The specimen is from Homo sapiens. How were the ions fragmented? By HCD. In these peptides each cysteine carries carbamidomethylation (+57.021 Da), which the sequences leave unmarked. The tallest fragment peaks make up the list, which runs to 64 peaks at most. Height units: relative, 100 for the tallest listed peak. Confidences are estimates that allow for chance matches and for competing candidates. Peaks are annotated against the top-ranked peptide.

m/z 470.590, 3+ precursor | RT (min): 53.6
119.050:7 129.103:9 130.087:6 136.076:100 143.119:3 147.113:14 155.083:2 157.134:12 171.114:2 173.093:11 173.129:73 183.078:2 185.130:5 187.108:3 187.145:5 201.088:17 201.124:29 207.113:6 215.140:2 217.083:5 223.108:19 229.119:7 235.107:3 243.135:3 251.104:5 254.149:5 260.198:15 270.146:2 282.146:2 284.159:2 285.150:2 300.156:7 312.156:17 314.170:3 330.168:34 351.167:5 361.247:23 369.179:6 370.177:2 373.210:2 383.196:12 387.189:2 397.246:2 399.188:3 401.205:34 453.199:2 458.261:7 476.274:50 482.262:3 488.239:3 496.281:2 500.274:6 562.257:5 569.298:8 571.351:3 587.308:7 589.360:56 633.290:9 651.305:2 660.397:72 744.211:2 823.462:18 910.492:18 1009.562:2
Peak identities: 136.076 Imm-Y | 173.129 a2 | 660.397 y6 | 589.360 y5 | 476.274 y4 | 330.168 b3 | 401.205 b4 | 201.124 b2 | 361.247 y3 | 223.108 SY-CO internal | 910.492 y8 | 823.462 y7 | 201.088 EA internal | 312.156 b3-H2O | 260.198 y2 | 147.113 y1 | 383.196 b4-H2O | 157.134 AI-CO internal | 173.093 EA-CO internal | 129.103 y1-H2O | 569.298 b6-H2O | 300.156 EAV internal | 458.261 y4-H2O | 587.308 b6 | 229.119 ID internal | 130.087 y1-NH3 | 207.113 YA-CO internal | 500.274 b5 | 217.083 DT internal | 251.104 SY internal | 185.130 AI internal | 187.145 TL-CO internal | 187.108 VS internal | 243.135 LE internal | 482.262 b5-H2O | 143.119 AV-CO internal | 571.351 y5-H2O | 314.170 LEA internal | 235.107 YA internal | 171.114 AV internal | 387.189 EAVS internal | 215.140 TL internal | 373.210 a4 | 183.078 EA-H2O internal | 496.281 y9-H2O 2+ | 1009.562 y9 | 282.146 EAV-H2O internal
Likeliest peptide: SLEAVSYAIDTLK - good, 90%
Matched intensity: 92% | Neutral mass: 1408.748 Da